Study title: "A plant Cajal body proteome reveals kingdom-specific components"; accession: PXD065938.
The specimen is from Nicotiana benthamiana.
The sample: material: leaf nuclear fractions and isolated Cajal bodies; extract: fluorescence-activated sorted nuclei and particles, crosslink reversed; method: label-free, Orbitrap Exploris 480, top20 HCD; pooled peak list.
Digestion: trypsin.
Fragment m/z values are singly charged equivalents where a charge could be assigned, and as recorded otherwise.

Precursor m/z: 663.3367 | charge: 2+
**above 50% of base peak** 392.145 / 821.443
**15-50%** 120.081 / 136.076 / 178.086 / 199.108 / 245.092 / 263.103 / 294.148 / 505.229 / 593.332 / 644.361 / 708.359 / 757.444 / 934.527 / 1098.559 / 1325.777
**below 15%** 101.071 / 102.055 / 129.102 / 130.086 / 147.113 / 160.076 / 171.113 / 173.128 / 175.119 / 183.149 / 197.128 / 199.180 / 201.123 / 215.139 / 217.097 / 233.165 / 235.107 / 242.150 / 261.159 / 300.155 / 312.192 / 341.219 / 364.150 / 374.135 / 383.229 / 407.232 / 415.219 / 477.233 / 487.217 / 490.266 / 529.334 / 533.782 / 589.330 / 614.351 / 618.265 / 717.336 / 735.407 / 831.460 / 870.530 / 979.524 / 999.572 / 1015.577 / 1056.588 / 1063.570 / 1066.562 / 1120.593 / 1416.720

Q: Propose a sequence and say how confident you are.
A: [+42.0106]-YGEIIDSVIM[+15.9949]K [0.85]

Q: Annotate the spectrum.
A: 147.113 [y1] | 294.148 [y2] | 407.232 [y3] | 593.332 [y5] | 708.359 [y6] | 821.443 [y7] | 934.527 [y8] | 1063.570 [y9] | 1120.593 [y10] | 263.103 [b2] | 392.145 [b3] | 505.229 [b4] | 129.102 [y1-H2O] | 130.086 [y1-NH3] | 529.334 [y5-CH4SO] | 644.361 [y6-CH4SO] | 757.444 [y7-CH4SO] | 870.530 [y8-CH4SO] | 999.572 [y9-CH4SO] | 1056.588 [y10-CH4SO] | 245.092 [b2-H2O] | 374.135 [b3-H2O] | 487.217 [b4-H2O] | 178.086 [a1] | 235.107 [a2] | 364.150 [a3] | 477.233 [a4] | 300.155 [internal GEI] | 415.219 [internal IDSV] | 102.055 [E immonium] | 136.076 [Y immonium]

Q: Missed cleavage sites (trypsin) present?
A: No missed sites.

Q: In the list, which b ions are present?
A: b2, b3 and b4.

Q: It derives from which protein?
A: Heterogeneous nuclear ribonucleoprotein 1 (LOC104222707, A0A1U7VWW5, Nicotiana sylvestris), residues 72 to 82; the same sequence is also encoded elsewhere (other genes: 6).

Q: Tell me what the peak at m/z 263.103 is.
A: m/z 263.103 is due to b2, that is, the first 2 residues (YG), charge 1+.